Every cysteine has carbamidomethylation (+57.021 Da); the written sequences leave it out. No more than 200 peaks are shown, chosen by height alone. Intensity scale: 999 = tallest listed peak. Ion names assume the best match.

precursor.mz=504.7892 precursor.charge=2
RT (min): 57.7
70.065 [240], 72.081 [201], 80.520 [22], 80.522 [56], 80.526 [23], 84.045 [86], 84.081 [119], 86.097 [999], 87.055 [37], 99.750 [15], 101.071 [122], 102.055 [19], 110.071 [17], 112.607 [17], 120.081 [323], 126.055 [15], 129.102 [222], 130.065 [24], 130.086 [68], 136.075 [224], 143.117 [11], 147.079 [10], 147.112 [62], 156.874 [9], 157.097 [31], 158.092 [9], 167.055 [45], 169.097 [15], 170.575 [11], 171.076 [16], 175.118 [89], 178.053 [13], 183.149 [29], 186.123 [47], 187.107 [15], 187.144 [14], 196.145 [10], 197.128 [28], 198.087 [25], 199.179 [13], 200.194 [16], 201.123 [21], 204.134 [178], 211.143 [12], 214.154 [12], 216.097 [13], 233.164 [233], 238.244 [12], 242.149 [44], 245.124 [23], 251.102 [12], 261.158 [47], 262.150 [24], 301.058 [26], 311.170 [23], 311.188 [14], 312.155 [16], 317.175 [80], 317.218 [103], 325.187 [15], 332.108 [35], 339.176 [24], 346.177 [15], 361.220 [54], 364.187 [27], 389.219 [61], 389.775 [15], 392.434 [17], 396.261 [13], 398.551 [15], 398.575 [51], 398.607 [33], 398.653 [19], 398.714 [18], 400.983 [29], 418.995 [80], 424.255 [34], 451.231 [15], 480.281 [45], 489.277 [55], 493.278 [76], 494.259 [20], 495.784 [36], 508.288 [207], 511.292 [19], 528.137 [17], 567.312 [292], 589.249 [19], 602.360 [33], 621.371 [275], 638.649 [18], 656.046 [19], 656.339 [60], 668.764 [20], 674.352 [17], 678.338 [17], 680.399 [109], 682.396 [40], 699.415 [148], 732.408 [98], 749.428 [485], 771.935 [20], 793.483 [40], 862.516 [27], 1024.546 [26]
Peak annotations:
147.112  y1 +K
204.134  y2 +G
317.218  y3 +L
480.281  y4 +Y
567.312  y5 +S
680.399  y6 +L
793.483  y7 +L
216.097  b2 +QS
129.102  y1-H2O
130.086  y1-NH3
186.123  y2-H2O
187.107  y2-NH3
198.087  b2-H2O
311.170  b3-H2O
312.155  b3-NH3
424.255  b4-H2O
674.352  b6-H2O
101.071  a1
495.784  precursor-H2O 2+
346.177  internal LSY-H2O
364.187  internal LSY
84.045  imm. Q-NH3
84.081  imm. K-NH3
86.097  imm. L/I
136.075  imm. Y
Best candidate: QSLLSYLGK
Chance of being right: 0.99
Alternatives: nothing close
Modifications: none | Calculated mass: 1007.5651 Da | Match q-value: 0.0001 | Source protein: Putative signal recognition particle 19 kD protein (G4VIQ2) | Location: 108-116 | Observed mass: 1007.564 Da
Further peaks fit a co-eluting peptide: FIQIFVSR [z=2] - y1 175.118, b2 261.158, y2 262.150, y3 361.220, b3 389.219, y4 508.288, y5 621.371, y6 749.428, y7 862.516

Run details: Source species: Schistosoma mansoni. Conditions of this sample: material: esophageal fragment of adult worm; time: adult, 45 days after mouse infection. Protease used: trypsin. Acquisition was done on Q Exactive HF.